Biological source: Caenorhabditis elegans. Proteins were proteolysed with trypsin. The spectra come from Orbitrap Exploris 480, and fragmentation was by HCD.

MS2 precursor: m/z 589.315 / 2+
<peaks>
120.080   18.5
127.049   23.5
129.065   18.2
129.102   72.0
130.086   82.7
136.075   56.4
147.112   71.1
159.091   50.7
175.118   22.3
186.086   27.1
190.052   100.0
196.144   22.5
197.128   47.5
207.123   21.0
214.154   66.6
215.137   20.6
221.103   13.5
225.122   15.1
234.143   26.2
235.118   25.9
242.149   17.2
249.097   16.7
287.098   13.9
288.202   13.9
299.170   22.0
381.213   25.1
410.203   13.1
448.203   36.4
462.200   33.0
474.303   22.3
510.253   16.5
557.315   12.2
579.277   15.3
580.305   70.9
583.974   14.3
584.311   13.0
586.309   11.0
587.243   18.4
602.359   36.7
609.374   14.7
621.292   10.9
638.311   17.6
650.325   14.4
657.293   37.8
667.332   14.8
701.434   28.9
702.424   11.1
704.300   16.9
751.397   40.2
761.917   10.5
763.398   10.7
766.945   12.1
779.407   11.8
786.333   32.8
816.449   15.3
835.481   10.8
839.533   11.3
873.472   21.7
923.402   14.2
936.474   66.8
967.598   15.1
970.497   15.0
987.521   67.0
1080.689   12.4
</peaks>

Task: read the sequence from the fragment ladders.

Neutral mass 1176.615 Da (precursor m/z 589.315, 2+).

y ladder as read from the C-terminus, with water plus a proton (19.018) as the base:
y1 147.112: +128.094 = K
y2 234.143: +87.031 = S
y3 381.213: +147.070 = F
y4 510.253: +129.040 = E
y5 638.311: +128.058 = Q
y6 751.397: +113.086 = L/I
y8 936.474: +185.077 = a mass that would fit A + N, or G + Q
Last y ion to MH+: 241.15 = a mass that would fit L/I + Q

b series read N-terminus first; origin at a proton (1.007):
b2 242.149: +241.142 = a mass that would fit L/I + Q
b3 299.170: +57.021 = G

Given the precursor mass, the b ion at 299.170 and the y ion at 751.397 break bonds that are 128.06 apart: Q

Sequence with mass gaps: [gap 241.142]GQLQEFSK. L is written for L/I.

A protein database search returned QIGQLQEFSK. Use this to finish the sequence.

QI weighs 241.143, for the gap of 241.142.
Its calculated mass is 1176.614 Da, and the precursor gives 1176.615.

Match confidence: 0.99
Peak assignments:
y1-NH3+	130.086
y1-H2O+	129.102
y1+	147.112
p-H2O++	580.305
y8+	936.474
a2+	214.154
y6+	751.397
y2+	234.143
y3+	381.213
b3+	299.170
immonium F	120.080
y5+	638.311
b2+	242.149
y4+	510.253
b2-NH3+	225.122
b4-NH3+	410.203
b7-H2O+	779.407